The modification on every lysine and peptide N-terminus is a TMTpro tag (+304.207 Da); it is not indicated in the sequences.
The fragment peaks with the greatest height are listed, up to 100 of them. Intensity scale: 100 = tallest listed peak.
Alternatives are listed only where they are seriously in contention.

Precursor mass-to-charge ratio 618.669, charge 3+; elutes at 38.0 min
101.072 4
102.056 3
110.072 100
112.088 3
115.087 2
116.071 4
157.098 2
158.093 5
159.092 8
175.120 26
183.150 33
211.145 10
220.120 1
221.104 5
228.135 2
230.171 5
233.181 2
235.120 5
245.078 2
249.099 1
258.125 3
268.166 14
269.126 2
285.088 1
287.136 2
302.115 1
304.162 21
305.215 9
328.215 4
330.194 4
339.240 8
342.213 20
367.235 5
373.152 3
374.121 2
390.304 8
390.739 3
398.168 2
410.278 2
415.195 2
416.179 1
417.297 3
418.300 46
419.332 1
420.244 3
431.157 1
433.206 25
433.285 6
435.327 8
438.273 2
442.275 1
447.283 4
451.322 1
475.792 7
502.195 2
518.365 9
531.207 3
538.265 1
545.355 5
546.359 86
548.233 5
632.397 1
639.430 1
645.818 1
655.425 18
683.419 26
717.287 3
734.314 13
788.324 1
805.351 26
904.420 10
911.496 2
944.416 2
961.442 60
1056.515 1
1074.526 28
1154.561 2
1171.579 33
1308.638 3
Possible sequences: {"LQHPLGVAWDEER": "99%"}
Formula: C77[13C]7H129N21[15N]2O24 | Theoretical neutral mass: 1852.9756 Da | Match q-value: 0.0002 | Protein's organism: Mus musculus
Peak labels:
immonium Q	101.07
immonium E	102.06
immonium H	110.07
immonium R-NH3	112.09
int(GV)	157.10
y1-NH3	158.09
immonium W	159.09
y1	175.12
int(PL-CO)	183.15
int(PL)	211.15
int(GVA)	228.14
int(HP)	235.12
int(DE)	245.08
int(AW)	258.13
int(PLG)	268.17
y2-NH3	287.14
int(WD)	302.12
y2	304.16
intact tag	305.22
b3++	342.21
int(PLGV)	367.24
int(AWD)	373.15
int(DEE)	374.12
a1	390.30
b4++	390.74
y3-H2O	415.20
y3-NH3	416.18
b1	418.30
int(WDE)	431.16
y3	433.21
b5-H2O++	438.27
b5++	447.28
b6++	475.79
int(AWDE)	502.20
a2	518.37
y4-NH3	531.21
b2	546.36
y4	548.23
y11-H2O++	645.82
a3	655.43
b3	683.42
y5-NH3	717.29
y5	734.31
y6-NH3	788.32
y6	805.35
y7	904.42
y8-NH3	944.42
y8	961.44
y9-H2O	1056.52
y9	1074.53
y10-NH3	1154.56
y10	1171.58
y11	1308.64

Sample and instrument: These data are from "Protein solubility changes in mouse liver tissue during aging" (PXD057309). This one is from Mus musculus. The sample: run type: fraction series; material: liver; fraction: 40. Protease: trypsin. Fragmentation: HCD; instrument: Orbitrap Exploris 480.